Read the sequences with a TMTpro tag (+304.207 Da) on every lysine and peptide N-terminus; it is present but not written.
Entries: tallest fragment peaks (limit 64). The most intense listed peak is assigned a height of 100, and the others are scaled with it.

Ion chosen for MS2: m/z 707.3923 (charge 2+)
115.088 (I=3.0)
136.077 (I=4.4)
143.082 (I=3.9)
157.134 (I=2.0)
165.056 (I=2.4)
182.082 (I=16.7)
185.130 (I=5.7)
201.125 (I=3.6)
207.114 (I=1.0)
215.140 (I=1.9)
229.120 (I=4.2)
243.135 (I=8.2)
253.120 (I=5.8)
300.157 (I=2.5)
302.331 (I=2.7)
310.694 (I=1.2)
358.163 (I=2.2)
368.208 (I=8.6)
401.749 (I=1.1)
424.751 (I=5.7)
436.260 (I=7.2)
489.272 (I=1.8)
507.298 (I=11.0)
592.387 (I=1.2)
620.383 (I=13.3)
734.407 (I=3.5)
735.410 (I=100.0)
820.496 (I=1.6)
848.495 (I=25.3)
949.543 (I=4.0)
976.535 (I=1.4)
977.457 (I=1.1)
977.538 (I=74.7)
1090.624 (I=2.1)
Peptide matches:
1. MALDIEIAAY: confident, 99%
Modified residues: only the fixed ones | Chemical formula: C58[13C]7H105N11[15N]2O19S | Monoisotopic mass: 1412.7546 Da | Error: +10.9 ppm | Matched intensity: 91% | Bonds covered: 9 of 9 | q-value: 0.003
Fragment annotation: 735.410: b4; 977.538: b6; 848.495: b5; 182.082: y1; 620.383: b3; 507.298: b2; 243.135: int(IE); 436.260: b1; 253.120: y2; 185.130: int(AL); 136.077: immonium Y; 229.120: int(LD); 949.543: a6; 143.082: int(AA); 201.125: int(LD-CO); 115.088: int(AA-CO); 300.157: int(ALD); 358.163: int(DIE); 1090.624: b7; 157.134: int(AL-CO); 215.140: int(IE-CO); 820.496: a5; 592.387: a3

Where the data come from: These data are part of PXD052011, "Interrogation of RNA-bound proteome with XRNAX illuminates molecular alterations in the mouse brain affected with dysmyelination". The sample was obtained from Mus musculus. Recorded for this sample: material: whole brain. The proteins were cleaved with trypsin. The instrument was Q Exactive HF-X, and the fragmentation method was HCD.